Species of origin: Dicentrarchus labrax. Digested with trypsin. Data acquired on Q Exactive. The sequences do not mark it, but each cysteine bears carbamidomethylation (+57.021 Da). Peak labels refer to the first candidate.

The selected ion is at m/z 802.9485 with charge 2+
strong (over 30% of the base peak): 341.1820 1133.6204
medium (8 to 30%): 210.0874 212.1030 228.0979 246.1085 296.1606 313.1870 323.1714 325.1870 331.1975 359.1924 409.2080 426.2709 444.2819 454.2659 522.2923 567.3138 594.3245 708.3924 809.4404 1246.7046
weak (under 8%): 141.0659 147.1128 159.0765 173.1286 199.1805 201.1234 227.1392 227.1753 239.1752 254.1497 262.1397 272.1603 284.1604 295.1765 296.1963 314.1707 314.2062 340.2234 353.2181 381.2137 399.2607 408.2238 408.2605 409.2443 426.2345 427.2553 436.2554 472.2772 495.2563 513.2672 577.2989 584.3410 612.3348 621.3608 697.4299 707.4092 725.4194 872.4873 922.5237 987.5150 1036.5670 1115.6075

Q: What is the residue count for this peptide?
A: It has 15 residues.

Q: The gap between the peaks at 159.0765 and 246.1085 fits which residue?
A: The spacing comes out at 87.0320. That corresponds to serine (S), residue mass 87.0320.

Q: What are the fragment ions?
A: 147.1128 (y1), 262.1397 (y2), 409.2080 (y3), 522.2923 (y4), 621.3608 (y5), 708.3924 (y6), 809.4404 (y7), 922.5237 (y8), 1036.5670 (y9), 1133.6204 (y10), 567.3138 (y10(2+)), 1246.7046 (y11), 159.0765 (b2), 246.1085 (b3), 359.1924 (b4), 472.2772 (b5), 1115.6075 (y10-H2O), 141.0659 (b2-H2O), 228.0979 (b3-H2O), 341.1820 (b4-H2O), 454.2659 (b5-H2O), 331.1975 (a4), 444.2819 (a5), 173.1286 (internal SL-CO), 199.1805 (internal LL-CO), 201.1234 (internal SL), 212.1030 (internal PN), 227.1753 (internal LL), 296.1963 (internal SLL-H2O), 314.2062 (internal SLL), 325.1870 (internal LPN), 426.2345 (internal PNLT), 513.2672 (internal PNLTS), 612.3348 (internal PNLTSV)

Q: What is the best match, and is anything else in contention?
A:
#1 GTSLLPNLTSVLFDK: 0.99

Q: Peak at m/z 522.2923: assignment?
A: m/z 522.2923 = y4; the last 4 residues (LFDK), charge 1+.

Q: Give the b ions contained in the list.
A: b2, b3, b4 and b5.

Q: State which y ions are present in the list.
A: y1, y2, y3, y4, y5, y6, y7, y8, y9, y10 and y11.